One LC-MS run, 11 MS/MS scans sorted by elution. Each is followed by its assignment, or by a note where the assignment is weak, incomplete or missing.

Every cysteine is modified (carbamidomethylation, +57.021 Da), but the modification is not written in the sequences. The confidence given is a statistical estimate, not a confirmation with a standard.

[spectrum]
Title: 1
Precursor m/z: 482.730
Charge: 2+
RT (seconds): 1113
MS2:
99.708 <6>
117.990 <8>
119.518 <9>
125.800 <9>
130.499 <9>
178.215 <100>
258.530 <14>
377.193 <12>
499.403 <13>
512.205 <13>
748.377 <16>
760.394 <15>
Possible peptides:
1) SEEK[GG]AMR [probable]
Peak annotations: 377.19 -> y3 | 748.38 -> y5

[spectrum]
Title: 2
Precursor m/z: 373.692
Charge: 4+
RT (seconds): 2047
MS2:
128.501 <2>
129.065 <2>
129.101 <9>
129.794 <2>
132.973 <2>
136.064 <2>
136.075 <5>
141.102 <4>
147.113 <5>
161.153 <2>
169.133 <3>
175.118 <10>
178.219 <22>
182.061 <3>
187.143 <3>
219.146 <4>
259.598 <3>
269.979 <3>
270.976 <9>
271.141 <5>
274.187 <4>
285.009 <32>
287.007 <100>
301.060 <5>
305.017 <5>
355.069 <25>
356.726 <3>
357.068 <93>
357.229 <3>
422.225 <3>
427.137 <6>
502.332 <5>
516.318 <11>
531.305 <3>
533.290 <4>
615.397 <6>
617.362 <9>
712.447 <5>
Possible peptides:
1) EHCPAGQPVK[GG]VR [probable]
Peak annotations: 175.12 -> y1 | 274.19 -> y2 | 516.32 -> y3 | 615.40 -> y4 | 712.45 -> y5 | 356.73 -> y5++ | 427.14 -> b3

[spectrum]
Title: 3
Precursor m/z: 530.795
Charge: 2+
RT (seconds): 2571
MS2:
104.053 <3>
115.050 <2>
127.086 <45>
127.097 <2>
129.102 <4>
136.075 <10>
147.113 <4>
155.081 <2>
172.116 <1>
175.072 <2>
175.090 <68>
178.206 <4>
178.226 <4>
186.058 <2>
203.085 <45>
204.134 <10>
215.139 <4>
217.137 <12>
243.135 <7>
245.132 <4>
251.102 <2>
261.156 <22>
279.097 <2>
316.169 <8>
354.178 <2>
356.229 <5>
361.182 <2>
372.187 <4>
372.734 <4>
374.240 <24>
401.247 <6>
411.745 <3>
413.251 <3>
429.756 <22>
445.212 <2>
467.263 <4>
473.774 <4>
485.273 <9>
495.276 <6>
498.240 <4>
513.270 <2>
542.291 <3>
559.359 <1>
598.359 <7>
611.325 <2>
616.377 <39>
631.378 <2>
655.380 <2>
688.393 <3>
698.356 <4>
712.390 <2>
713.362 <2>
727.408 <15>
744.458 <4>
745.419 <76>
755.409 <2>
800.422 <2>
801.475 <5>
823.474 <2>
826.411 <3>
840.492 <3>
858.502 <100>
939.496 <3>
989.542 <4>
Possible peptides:
1) AMIEK[GG]LGGK [secure]
Peak annotations: 147.11 -> y1 | 204.13 -> y2 | 261.16 -> y3 | 374.24 -> y4 | 616.38 -> y5 | 745.42 -> y6 | 858.50 -> y7 | 429.76 -> y7++ | 989.54 -> y8 | 495.28 -> y8++ | 203.09 -> b2 | 316.17 -> b3 | 445.21 -> b4 | 129.10 -> y1-H2O | 356.23 -> y4-H2O | 727.41 -> y6-H2O | 840.49 -> y7-H2O | 175.09 -> a2 | 115.05 -> int GG | 215.14 -> int IE-CO | 217.14 -> int MI-CO | 243.14 -> int IE | 245.13 -> int MI | 354.18 -> int EK[GG]-H2O | 372.19 -> int EK[GG] | 413.25 -> int K[GG]LG | 467.26 -> int IEK[GG]-H2O | 485.27 -> int IEK[GG] | 542.29 -> int EK[GG]LG | 598.36 -> int IEK[GG]L | 104.05 -> imm. M

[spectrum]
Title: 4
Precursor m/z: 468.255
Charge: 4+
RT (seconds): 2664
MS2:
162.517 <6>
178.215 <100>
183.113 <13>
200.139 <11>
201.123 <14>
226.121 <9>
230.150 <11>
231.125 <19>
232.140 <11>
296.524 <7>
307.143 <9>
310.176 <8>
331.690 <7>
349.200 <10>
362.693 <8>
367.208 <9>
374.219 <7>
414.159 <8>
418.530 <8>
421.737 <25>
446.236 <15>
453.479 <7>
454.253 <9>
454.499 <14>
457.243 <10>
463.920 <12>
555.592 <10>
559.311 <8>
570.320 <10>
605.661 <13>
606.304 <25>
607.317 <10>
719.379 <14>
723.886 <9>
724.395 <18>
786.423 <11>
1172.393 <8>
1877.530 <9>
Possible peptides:
1) TKHPQLHIESK[GG]FYK [probable]
Peak annotations: 310.18 -> y2 | 457.24 -> y3 | 230.15 -> b2 | 367.21 -> b3 | 421.74 -> b7++ | 349.20 -> b3-H2O

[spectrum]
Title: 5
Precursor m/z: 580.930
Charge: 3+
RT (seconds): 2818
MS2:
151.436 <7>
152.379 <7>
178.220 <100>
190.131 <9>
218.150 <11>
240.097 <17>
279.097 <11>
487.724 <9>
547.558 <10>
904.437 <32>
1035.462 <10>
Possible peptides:
1) EQVYDAMGEK[GG]EEAK [uncertain]
Peak annotations: 218.15 -> y2 | 904.44 -> y7 | 1035.46 -> y8 | 240.10 -> b2-H2O

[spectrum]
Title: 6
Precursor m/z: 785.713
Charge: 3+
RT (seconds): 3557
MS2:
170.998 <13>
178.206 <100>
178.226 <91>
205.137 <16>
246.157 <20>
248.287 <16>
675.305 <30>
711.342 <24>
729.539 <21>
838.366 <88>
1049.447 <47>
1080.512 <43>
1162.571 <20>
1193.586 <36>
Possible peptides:
1) DYQDNKADVILK[GG]YNADEAR [probable]
Peak annotations: 246.16 -> y2 | 675.31 -> y6 | 838.37 -> y7 | 1080.51 -> y8 | 1193.59 -> y9 | 1049.45 -> b9

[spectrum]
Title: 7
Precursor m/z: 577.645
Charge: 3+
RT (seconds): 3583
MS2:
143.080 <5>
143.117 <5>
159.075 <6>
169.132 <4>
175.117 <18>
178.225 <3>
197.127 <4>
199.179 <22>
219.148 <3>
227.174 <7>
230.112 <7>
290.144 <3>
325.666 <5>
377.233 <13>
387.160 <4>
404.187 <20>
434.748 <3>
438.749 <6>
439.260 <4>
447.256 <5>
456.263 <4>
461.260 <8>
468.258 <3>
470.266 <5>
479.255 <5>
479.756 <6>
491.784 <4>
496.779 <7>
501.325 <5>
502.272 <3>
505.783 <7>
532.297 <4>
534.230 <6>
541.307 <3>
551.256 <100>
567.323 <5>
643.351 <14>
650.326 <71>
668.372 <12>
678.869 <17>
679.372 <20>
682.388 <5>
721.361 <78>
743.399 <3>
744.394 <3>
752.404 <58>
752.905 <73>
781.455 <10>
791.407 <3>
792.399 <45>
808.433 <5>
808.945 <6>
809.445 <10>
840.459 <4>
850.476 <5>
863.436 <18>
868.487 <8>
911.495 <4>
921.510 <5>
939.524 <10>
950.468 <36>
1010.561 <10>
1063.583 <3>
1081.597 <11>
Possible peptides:
1) VPK[GG]QTLSAAAVFNDR [secure]
Peak annotations: 175.12 -> y1 | 290.14 -> y2 | 404.19 -> y3 | 551.26 -> y4 | 650.33 -> y5 | 325.67 -> y5++ | 721.36 -> y6 | 792.40 -> y7 | 863.44 -> y8 | 950.47 -> y9 | 197.13 -> b2 | 567.32 -> b4 | 668.37 -> b5 | 781.46 -> b6 | 868.49 -> b7 | 434.75 -> b7++ | 939.52 -> b8 | 470.27 -> b8++ | 1010.56 -> b9 | 505.78 -> b9++ | 1081.60 -> b10 | 541.31 -> b10++ | 387.16 -> y3-NH3 | 534.23 -> y4-NH3 | 850.48 -> b7-H2O | 921.51 -> b8-H2O | 461.26 -> b8-H2O++ | 496.78 -> b9-H2O++ | 1063.58 -> b10-H2O | 532.30 -> b10-H2O++ | 169.13 -> a2 | 143.08 -> int AA | 159.08 -> int SA | 230.11 -> int QT | 468.26 -> int PK[GG]Q | 682.39 -> int PK[GG]QTL

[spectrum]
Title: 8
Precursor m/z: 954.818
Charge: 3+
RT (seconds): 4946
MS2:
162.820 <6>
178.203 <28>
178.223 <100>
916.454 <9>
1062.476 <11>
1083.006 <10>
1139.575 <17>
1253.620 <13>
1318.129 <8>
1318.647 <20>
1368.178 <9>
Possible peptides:
1) KVEEVLEEEEEEYVVEK[GG]VLDRR [uncertain]
Peak annotations: 1083.01 -> y16++ | 1139.58 -> y17++ | 1253.62 -> y19++ | 1318.13 -> y20++

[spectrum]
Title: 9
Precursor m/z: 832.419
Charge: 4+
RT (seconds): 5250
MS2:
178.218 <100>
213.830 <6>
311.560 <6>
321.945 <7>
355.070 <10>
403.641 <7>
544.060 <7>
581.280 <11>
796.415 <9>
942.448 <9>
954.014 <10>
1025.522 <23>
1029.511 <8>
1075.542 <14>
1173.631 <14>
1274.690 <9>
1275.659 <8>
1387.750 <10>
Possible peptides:
1) K[GG]APGFGGFGSSAVSGGSTAAMITETIIETDKPK [uncertain]
Peak annotations: 1173.63 -> y10 | 1274.69 -> y11 | 1387.75 -> y12 | 1025.52 -> y20++ | 581.28 -> b12-NH3++

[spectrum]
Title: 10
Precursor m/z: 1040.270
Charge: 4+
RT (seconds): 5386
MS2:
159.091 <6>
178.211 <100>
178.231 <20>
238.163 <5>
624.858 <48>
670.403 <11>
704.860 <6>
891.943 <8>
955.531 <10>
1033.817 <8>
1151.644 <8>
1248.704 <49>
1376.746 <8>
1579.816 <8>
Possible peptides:
1) LAEPQLREENDLGLFGYWQTEEYQPPVAVDGK[GG]VPR [uncertain]
Peak annotations: 670.40 -> y5 | 955.53 -> y8 | 1151.64 -> y10 | 1248.70 -> y11 | 624.86 -> y11++ | 1376.75 -> y12 | 704.86 -> b12++ | 891.94 -> b16++ | 159.09 -> imm. W

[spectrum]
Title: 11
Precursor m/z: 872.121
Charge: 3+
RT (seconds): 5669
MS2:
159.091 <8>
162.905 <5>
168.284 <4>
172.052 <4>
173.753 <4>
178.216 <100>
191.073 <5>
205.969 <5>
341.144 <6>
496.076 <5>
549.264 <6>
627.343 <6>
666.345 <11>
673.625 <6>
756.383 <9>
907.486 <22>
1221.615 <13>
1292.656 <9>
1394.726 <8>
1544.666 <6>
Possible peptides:
1) K[GG]AAELEPDQLLAWQGLANLYEK [probable]
Peak annotations: 666.35 -> y5 | 907.49 -> y8 | 1221.62 -> y10 | 1292.66 -> y11 | 627.34 -> b5 | 756.38 -> b6 | 341.14 -> int PDQ | 159.09 -> imm. W

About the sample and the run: Organism(s): Homo sapiens. Experimental condition: strain: HEK293T; material: cells; genotype: mysterin ATPase mutant (K2426A/K2775A) overexpression; extract: K-ε-GG ubiquitin remnant peptide enrichment. The digesting enzyme was trypsin. How were the spectra acquired? On Orbitrap Fusion Lumos, using HCD.